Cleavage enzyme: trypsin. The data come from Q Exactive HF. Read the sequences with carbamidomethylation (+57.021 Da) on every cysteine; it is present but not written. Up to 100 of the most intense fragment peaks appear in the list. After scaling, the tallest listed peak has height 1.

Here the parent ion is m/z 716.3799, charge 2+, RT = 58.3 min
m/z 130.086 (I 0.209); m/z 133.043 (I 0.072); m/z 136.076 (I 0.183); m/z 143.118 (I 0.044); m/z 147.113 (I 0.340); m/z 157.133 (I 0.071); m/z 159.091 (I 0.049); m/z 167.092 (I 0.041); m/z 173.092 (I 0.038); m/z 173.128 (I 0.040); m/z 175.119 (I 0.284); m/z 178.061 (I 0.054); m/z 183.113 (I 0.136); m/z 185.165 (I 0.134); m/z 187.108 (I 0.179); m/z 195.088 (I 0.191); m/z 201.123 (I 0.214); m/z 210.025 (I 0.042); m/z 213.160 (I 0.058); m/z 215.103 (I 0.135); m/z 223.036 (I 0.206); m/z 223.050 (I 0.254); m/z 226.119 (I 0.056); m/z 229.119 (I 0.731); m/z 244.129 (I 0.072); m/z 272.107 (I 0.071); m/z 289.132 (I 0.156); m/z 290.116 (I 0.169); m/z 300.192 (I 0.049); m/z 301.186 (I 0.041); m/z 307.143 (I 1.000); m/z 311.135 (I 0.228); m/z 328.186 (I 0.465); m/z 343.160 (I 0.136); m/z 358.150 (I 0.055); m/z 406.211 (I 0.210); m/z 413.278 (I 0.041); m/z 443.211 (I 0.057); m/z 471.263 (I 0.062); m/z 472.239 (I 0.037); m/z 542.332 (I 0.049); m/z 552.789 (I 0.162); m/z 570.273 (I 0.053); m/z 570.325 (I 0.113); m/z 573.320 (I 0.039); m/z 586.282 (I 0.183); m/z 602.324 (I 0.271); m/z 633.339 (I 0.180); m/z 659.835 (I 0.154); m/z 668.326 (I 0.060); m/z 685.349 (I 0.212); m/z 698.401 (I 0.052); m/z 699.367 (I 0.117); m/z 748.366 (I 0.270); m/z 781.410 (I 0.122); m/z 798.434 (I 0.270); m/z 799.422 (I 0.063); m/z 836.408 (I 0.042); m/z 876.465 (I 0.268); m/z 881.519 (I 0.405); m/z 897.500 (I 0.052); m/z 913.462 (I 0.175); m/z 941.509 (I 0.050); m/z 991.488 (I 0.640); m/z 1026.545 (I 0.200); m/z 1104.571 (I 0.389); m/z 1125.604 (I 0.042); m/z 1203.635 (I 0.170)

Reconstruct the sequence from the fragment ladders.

Precursor at m/z 716.3799 and 2+, hence neutral mass 1430.745 Da.

y ladder (C-terminus first), start = water + proton (19.018):
y1 147.113: +128.095 = K
y2 307.143: +160.030 = C(+57.02)
y3 406.211: +99.068 = V
y5 633.339: +227.128 = perhaps A + R, or L/I + N, or Q + V (order unknown)
y6 748.366: +115.027 = D
y7 876.465: +128.099 = K
y8 991.488: +115.023 = D
y9 1104.571: +113.083 = L/I
y10 1203.635: +99.064 = V
Spacing between the final y ion and MH+: 228.12 = perhaps D + L/I, or E + V (order unknown)

Take a proton (1.007) as the start and read the b series from the N-terminus:
b2 229.119: +228.112 = perhaps D + L/I, or E + V, or M + P (order unknown)
b3 328.186: +99.067 = V
b ion 799.422: +471.236 = a gap, left open
b ion 913.462: +114.040 = N
b ion 1026.545: +113.083 = L/I
b ion 1125.604: +99.059 = V
MH+ minus water minus the last b ion: 288.14 = perhaps C(+57.02) + K (order unknown)

Combined: {228.112}VLDKDNLVCK. These steps give only the mass of each gap. Any L could be I.

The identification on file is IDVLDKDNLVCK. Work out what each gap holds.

228.112 Da is ID, whose residues add up to 228.111.
Total: 1430.744 Da calculated, 1430.745 Da from the precursor.

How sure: 99%
Labelled peaks: 130.086 y1-17, 133.043 C(cam) immonium, 147.113 y1, 185.165 internal VL-28, 187.108 internal DV-28, 201.123 a2, 213.160 internal VL, 215.103 internal DV, 229.119 b2, 244.129 internal DK, 289.132 y2-18, 290.116 y2-17, 300.192 a3, 307.143 y2, 328.186 b3, 343.160 internal DNL, 406.211 y3, 443.211 internal DVLD, 472.239 internal LDKD, 552.789 y9^2+, 602.324 y10^2+, 633.339 y5, 659.835 y11^2+, 748.366 y6, 781.410 b7-18, 799.422 b7, 876.465 y7, 913.462 b8, 991.488 y8, 1026.545 b9, 1104.571 y9, 1125.604 b10, 1203.635 y10